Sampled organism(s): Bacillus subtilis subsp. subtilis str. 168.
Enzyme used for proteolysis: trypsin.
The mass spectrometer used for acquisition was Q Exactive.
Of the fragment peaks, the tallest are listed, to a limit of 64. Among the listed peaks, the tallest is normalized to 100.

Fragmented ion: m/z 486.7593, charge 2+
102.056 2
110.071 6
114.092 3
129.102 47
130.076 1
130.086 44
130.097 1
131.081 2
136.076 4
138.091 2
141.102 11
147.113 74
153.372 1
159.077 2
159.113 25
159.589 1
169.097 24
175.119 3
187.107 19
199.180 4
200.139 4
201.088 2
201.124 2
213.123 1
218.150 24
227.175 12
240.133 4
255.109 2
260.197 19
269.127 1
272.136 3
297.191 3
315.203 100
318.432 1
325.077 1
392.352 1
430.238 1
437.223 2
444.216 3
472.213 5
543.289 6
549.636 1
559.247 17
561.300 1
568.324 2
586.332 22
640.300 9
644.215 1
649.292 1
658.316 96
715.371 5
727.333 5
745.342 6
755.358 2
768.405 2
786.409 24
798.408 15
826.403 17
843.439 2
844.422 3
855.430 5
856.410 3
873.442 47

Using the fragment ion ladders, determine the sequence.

The precursor ion at m/z 486.7593 carries charge 2+, so its neutral mass is 971.504 Da.

y ions, from the C-terminus, starting at water plus a proton (19.018):
y1 147.113: +128.095 = K
y2 218.150: +71.037 = A
y3 315.203: +97.053 = P
y5 586.332: +271.129 = possibly D + R (order not shown)
y6 715.371: +129.039 = E
y7 786.409: +71.038 = A
y8 873.442: +87.033 = S
Last y ion to whole peptide (MH+): 99.07 = V

Start at 1.007 (a proton) and follow the b series from the N-terminus:
b2 187.107: +186.100 = possibly S + V (order not shown)
b 543.289: +356.182 = a gap, left open
b 658.316: +115.027 = D
b 826.403: +168.087 = possibly A + P (order not shown)
Interval from the last b ion to the full peptide (MH+ less H2O): 128.10 = K

Joining the ladders at b 543.289 and y 586.332: 156.10 = R

This spectrum was matched to VSAERDPAK, which has a computed mass of 971.504 Da.

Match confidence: almost certain, 99%
Fragment ions: imm. E = 102.056; y1-H2O+ = 129.102; y1-NH3+ = 130.086; internal SA-CO = 131.081; y1+ = 147.113; internal SA = 159.077; a2+ = 159.113; b2-H2O+ = 169.097; b2+ = 187.107; y2-H2O+ = 200.139; internal AE = 201.088; y2-NH3+ = 201.124; y2+ = 218.150; b3-H2O+ = 240.133; internal RD = 272.136; y3-H2O+ = 297.191; y3+ = 315.203; y8++ = 437.223; internal AERD = 472.213; b5+ = 543.289; y5-H2O+ = 568.324; y5+ = 586.332; b6-H2O+ = 640.300; b6+ = 658.316; y6+ = 715.371; y7-H2O+ = 768.405; y7+ = 786.409; a8+ = 798.408; b8+ = 826.403; y8-H2O+ = 855.430; y8-NH3+ = 856.410; y8+ = 873.442